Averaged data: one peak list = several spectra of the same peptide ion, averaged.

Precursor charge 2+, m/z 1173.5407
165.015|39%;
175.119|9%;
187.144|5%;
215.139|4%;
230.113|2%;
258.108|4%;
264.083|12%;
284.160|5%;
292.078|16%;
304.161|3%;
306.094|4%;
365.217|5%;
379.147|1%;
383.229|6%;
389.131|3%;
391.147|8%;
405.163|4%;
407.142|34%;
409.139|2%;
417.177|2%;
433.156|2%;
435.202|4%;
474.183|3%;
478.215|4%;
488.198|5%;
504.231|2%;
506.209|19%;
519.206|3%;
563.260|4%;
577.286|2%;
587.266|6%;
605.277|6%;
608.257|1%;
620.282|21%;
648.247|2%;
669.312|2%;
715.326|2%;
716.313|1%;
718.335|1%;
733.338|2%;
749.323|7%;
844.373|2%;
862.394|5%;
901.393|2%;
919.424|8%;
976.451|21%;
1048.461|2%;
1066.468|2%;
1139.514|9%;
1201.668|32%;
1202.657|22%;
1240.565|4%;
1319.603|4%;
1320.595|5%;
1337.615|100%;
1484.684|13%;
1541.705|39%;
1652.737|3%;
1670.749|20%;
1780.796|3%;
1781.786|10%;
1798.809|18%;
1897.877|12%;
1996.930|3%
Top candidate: TLC(diox)VVQEGFPTYGGLEGGAMER
Confidence in the match: 99%
Competing matches: none found
Mods: dioxidation on C3; Monoisotopic mass: 2345.0668 Da; Share of listed intensity explained: 57%; Bonds covered: 19 of 21; Protein: Tryptophanase (tnaA, P0A853); Position in protein: 296-317; Order not shown by the fragments: T1-L2, G18-A19
Assigned peaks:
165.015|39% ?;
175.119|9% y1;
187.144|5% a2;
215.139|4% b2;
230.113|2% int. QE-28;
258.108|4% int. QE;
264.083|12% ?;
284.160|5% ?;
292.078|16% ?;
304.161|3% y2;
306.094|4% ?;
365.217|5% ?;
379.147|1% ?;
383.229|6% ?;
389.131|3% ?;
391.147|8% ?;
405.163|4% ?;
407.142|34% ?;
409.139|2% ?;
417.177|2% ?;
433.156|2% ?;
435.202|4% y3;
474.183|3% ?;
478.215|4% ?;
488.198|5% ?;
504.231|2% ?;
506.209|19% ?;
519.206|3% ?;
563.260|4% y5;
577.286|2% ?;
587.266|6% ?;
605.277|6% ?;
608.257|1% ?;
620.282|21% y6;
648.247|2% ?;
669.312|2% y13(2+);
715.326|2% ?;
716.313|1% ?;
718.335|1% ?;
733.338|2% ?;
749.323|7% y7;
844.373|2% ?;
862.394|5% b8;
901.393|2% ?;
919.424|8% y9;
976.451|21% y10;
1048.461|2% ?;
1066.468|2% y20(2+);
1139.514|9% y11;
1201.668|32% ?;
1202.657|22% ?;
1240.565|4% y12;
1319.603|4% y13-18;
1320.595|5% y13-17;
1337.615|100% y13;
1484.684|13% b14;
1541.705|39% y15;
1652.737|3% y16-18;
1670.749|20% y16;
1780.796|3% y17-18;
1781.786|10% y17-17;
1798.809|18% y17;
1897.877|12% y18;
1996.930|3% y19

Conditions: This sample is of Escherichia coli origin. The data were collected using HCD fragmentation.